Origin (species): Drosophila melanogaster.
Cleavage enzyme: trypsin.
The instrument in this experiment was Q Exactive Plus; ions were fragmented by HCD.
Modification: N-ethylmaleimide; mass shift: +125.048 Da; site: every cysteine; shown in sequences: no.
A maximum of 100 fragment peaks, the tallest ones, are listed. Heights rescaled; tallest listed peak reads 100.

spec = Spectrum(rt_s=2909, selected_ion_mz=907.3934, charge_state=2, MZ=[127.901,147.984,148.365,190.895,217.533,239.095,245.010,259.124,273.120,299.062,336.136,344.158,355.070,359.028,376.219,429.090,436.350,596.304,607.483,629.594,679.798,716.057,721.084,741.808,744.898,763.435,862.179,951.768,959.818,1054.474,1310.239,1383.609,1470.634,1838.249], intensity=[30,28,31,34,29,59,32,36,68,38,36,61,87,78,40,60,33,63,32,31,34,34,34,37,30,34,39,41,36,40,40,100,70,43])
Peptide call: ASNASSQNEDDVGYASAK (fairly confident, 90%)
Mods: none | Share of listed intensity explained: 29% | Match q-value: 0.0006 | Observed mass: 1812.772 Da | Order not shown by the fragments: A1-N3, S6-N8, E9-V12, G13-Y14, A15-K18
Matched peaks:
| m/z | ion |
|---|---|
| 1383.609 | y(13)+ |
| 1470.634 | y(14)+ |
| 273.120 | b(3)+ |
| 596.304 | y(6)+ |
| 344.158 | b(4)+ |
| 1054.474 | y(10)+ |
| 376.219 | y(4)+ |